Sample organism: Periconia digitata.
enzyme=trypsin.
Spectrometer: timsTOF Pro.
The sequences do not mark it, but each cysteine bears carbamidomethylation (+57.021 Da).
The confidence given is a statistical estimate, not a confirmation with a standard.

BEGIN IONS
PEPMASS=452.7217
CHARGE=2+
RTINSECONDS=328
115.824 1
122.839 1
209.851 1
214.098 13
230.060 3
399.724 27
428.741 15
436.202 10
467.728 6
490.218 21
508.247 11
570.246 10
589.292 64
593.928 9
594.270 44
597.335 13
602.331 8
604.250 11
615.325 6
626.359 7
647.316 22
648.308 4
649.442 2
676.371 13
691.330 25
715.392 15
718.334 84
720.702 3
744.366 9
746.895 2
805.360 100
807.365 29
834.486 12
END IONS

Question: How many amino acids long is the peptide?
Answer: It has 8 residues.

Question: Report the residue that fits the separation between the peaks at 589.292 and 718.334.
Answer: gap=129.042; residue=glutamate (E); residue mass=129.043

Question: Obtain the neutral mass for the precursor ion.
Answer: Subtract 1.00728 from the m/z and multiply the result by 2: 903.429 Da.

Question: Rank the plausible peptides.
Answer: VSEVDAER (prob. 95%)

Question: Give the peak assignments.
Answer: 490.22 (y4) | 589.29 (y5 +V) | 718.33 (y6 +E) | 805.36 (y7 +S)